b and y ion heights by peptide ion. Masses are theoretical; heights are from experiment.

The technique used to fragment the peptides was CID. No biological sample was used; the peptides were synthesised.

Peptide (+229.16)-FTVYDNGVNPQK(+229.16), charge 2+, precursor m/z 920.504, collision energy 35
376.276: 53 "y1"
377.239: 22 "b1"
478.286: 17 "b2"
504.334: 5 "y2"
577.355: 28 "b3"
601.387: 79 "y3"
632.330: 1 "y9++"
715.430: 50 "y4"
732.388: 3 "y11++"
740.418: 17 "b4"
814.498: 6 "y5"
855.445: 100 "b5"
871.520: 22 "y6"
969.488: 13 "b6"
985.563: 81 "y7"
1026.509: 12 "b7"
1100.590: 18 "y8"
1125.578: 32 "b8"
1239.621: 56 "b9"
1263.653: 34 "y9"
1336.673: 2 "b10"
1362.721: 12 "y10"
1463.769: 18 "y11"
1464.732: 22 "b11"

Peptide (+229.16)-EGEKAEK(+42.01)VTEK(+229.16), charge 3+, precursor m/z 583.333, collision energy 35
188.642: 3 "y1++"
303.687: 4 "y3++"
337.190: 2 "b4++"
353.221: 6 "y4++"
359.213: 2 "b1"
372.708: 2 "b5++"
376.276: 47 "y1"
416.234: 4 "b2"
437.229: 5 "b6++"
438.274: 12 "y5++"
502.795: 6 "y6++"
505.318: 43 "y2"
522.282: 33 "b7++"
538.313: 10 "y7++"
545.277: 7 "b3"
571.816: 70 "b8++"
602.361: 2 "y8++"
606.366: 100 "y3"
622.340: 23 "b9++"
666.882: 3 "y9++"
673.372: 8 "b4"
686.862: 13 "b10++"
695.393: 4 "y10++"
705.434: 40 "y4"
744.409: 9 "b5"
873.452: 13 "b6"
875.540: 9 "y5"
1004.583: 1 "y6"
1043.557: 2 "b7"

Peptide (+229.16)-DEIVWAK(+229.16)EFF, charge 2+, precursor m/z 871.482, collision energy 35
345.197: 16 "b1"
474.240: 40 "b2"
587.324: 44 "b3"
650.887: 34 "b7++"
686.392: 46 "b4"
699.387: 1 "y9++"
715.408: 100 "b8++"
788.942: 70 "b9++"
799.455: 25 "y4"
943.509: 12 "b6"
1056.572: 45 "y6"
1155.640: 28 "y7"
1268.724: 14 "y8"
1397.767: 11 "y9"
1429.809: 1 "b8"

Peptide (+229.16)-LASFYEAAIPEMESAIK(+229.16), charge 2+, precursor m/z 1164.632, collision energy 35
343.254: 1 "b1"
376.276: 5 "y1"
414.291: 2 "b2"
489.360: 2 "y2"
501.323: 3 "b3"
560.397: 2 "y3"
647.429: 3 "y4"
648.392: 6 "b4"
811.455: 7 "b5"
907.512: 5 "y6"
940.498: 18 "b6"
1011.535: 26 "b7"
1036.555: 1 "y7"
1082.572: 52 "b8"
1133.607: 100 "y8"
1195.656: 60 "b9"
1246.691: 15 "y9"
1317.729: 13 "y10"
1388.766: 13 "y11"
1421.751: 2 "b11"
1517.808: 5 "y12"
1552.792: 1 "b12"
1680.872: 5 "y13"
1681.834: 4 "b13"
1827.940: 1 "y14"
1914.972: 1 "y15"
1952.988: 3 "b16"
1986.009: 1 "y16"

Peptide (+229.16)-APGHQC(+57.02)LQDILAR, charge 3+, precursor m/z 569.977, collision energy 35
175.119: 7 "y1"
246.156: 11 "y2"
294.179: 2 "y5++"
296.674: 27 "b4++"
301.207: 23 "b1"
358.208: 3 "y6++"
359.240: 18 "y3"
360.703: 93 "b5++"
398.260: 3 "b2"
440.718: 38 "b6++"
455.282: 46 "b3"
472.324: 64 "y4"
494.766: 8 "y8++"
497.261: 30 "b7++"
558.795: 31 "y9++"
561.290: 22 "b8++"
587.351: 38 "y5"
592.340: 89 "b4"
618.803: 100 "b9++"
627.325: 5 "y10++"
655.835: 1 "y11++"
675.345: 26 "b10++"
704.362: 15 "y12++"
715.410: 56 "y6"
720.399: 9 "b5"
731.887: 11 "b11++"
767.406: 10 "b12++"
828.494: 36 "y7"
988.524: 37 "y8"
1116.583: 6 "y9"

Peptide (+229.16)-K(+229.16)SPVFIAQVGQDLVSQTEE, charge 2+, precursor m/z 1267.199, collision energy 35
506.209: 1 "y4"
587.428: 17 "b1"
593.241: 3 "y5"
674.460: 12 "b2"
692.310: 2 "y6"
714.953: 12 "b9++"
743.463: 7 "b10++"
771.513: 1 "b3"
805.394: 3 "y7"
807.493: 6 "b11++"
865.006: 100 "b12++"
870.581: 24 "b4"
920.421: 4 "y8"
921.548: 72 "b13++"
971.082: 76 "b14++"
1014.598: 10 "b15++"
1017.650: 24 "b5"
1048.479: 2 "y9"
1078.628: 27 "b16++"
1105.501: 6 "y10"
1129.151: 7 "b17++"
1130.734: 37 "b6"
1193.673: 41 "b18++"
1201.771: 33 "b7"
1204.569: 10 "y11"
1329.829: 32 "b8"
1332.628: 4 "y12"
1403.665: 4 "y13"
1428.898: 45 "b9"
1485.919: 7 "b10"
1516.749: 2 "y14"
1613.978: 8 "b11"
1663.817: 1 "y15"
1729.005: 12 "b12"
1842.089: 6 "b13"
1859.938: 2 "y17"
1941.157: 8 "b14"
1946.971: 1 "y18"

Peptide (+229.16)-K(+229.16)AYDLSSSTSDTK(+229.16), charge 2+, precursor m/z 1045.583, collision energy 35
376.276: 7 "y1"
477.323: 55 "y2"
587.428: 21 "b1"
592.350: 4 "y3"
658.465: 8 "b2"
679.382: 6 "y4"
780.430: 6 "y5"
807.425: 11 "b11++"
821.529: 11 "b3"
857.949: 3 "b12++"
867.462: 8 "y6"
936.555: 100 "b4"
954.494: 8 "y7"
1049.640: 4 "b5"
1136.672: 11 "b6"
1154.610: 59 "y9"
1223.704: 3 "b7"
1269.637: 10 "y10"
1310.736: 3 "b8"
1411.783: 2 "b9"
1432.700: 7 "y11"
1498.815: 1 "b10"
1503.738: 14 "y12"
1613.842: 49 "b11"
1714.890: 3 "b12"

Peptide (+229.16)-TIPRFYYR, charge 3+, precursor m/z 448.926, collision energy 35
175.119: 34 "y1"
251.126: 1 "y3++"
324.661: 3 "y4++"
331.218: 33 "b1"
338.182: 15 "y2"
349.232: 41 "b4++"
402.711: 2 "y5++"
422.766: 10 "b5++"
444.302: 9 "b2"
451.238: 2 "y6++"
501.246: 25 "y3"
504.297: 49 "b6++"
507.780: 12 "y7++"
541.355: 1 "b3"
585.829: 100 "b7++"
648.314: 49 "y4"
1007.588: 2 "b6"
1014.552: 1 "y7"

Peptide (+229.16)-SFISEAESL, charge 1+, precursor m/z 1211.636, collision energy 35
464.271: 15 "b2"
577.355: 26 "b3"
664.387: 17 "b4"
793.429: 56 "b5"
864.466: 51 "b6"
993.509: 100 "b7"
1080.541: 55 "b8"

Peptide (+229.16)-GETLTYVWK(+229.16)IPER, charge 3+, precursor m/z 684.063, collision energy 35
287.192: 3 "b1"
401.214: 15 "y3"
416.234: 10 "b2"
436.282: 3 "y5++"
514.298: 15 "y4"
517.282: 8 "b3"
529.321: 19 "y6++"
578.856: 5 "y7++"
630.366: 11 "b4"
660.387: 11 "y8++"
710.911: 5 "y9++"
731.414: 13 "b5"
767.453: 9 "y10++"
768.945: 100 "b9++"
817.977: 26 "y11++"
825.487: 81 "b10++"
871.556: 14 "y5"
874.013: 4 "b11++"
882.498: 8 "y12++"
894.477: 19 "b6"
938.535: 87 "b12++"
993.545: 14 "b7"
1057.636: 18 "y6"
1156.704: 4 "y7"
1179.625: 4 "b8"
1319.767: 2 "y8"
1420.815: 3 "y9"